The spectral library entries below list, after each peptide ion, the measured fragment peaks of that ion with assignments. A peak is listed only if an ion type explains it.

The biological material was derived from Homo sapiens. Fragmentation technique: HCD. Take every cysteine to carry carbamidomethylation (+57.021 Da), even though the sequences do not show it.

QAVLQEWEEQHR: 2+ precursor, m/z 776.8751
110.071 / 14 imm. H | 172.106 / 18 a2 | 175.118 / 65 y1
182.091 / 65 b2-H2O | 200.102 / 57 b2 | 242.147 / 13 internal-LQ
281.159 / 28 b3-H2O | 282.142 / 28 b3-NH3 | 299.170 / 98 b3
395.226 / 19 b4-NH3 | 440.233 / 32 y3 | 569.277 / 27 y4
698.320 / 54 y5 | 884.395 / 100 y6 | 1013.435 / 55 y7
1141.494 / 29 y8
ID confidence: high

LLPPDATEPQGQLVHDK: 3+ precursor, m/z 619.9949
101.071 / 13 imm. Q | 110.072 / 16 imm. H | 129.103 / 30 y1-H2O
130.086 / 22 y1-NH3 | 147.113 / 50 y1 | 199.181 / 71 a2
226.119 / 23 internal-PQ | 227.176 / 23 b2 | 262.141 / 15 y2
283.143 / 18 internal-PQG | 284.123 / 18 internal-PDA | 398.718 / 13 y7²⁺
399.197 / 33 y3 | 498.268 / 21 y4 | 511.277 / 48 y9²⁺
512.256 / 14 y14³⁺ | 544.606 / 100 y15³⁺ | 611.265 / 87 internal-PPDATE
611.352 / 23 y5 | 767.876 / 25 y14²⁺ | 796.431 / 57 y7
816.406 / 100 y15²⁺ | 1021.557 / 22 y9
ID confidence: high

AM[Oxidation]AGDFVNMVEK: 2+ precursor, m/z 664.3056
120.081 / 12 imm. F | 129.102 / 19 y1-H2O | 130.086 / 10 y1-NH3
147.113 / 18 y1 | 155.082 / 16 b2-CH4SO | 219.080 / 71 b2
258.144 / 13 y2-H2O | 276.154 / 13 y2 | 290.117 / 12 b3
345.160 / 8 internal-VNM | 375.223 / 11 y3 | 506.265 / 11 y4
620.307 / 22 y5 | 632.306 / 27 prec-CH4SO²⁺ | 719.379 / 19 y6
866.446 / 29 y7 | 981.471 / 16 y8 | 1038.494 / 47 y9
1109.530 / 100 y10
ID confidence: high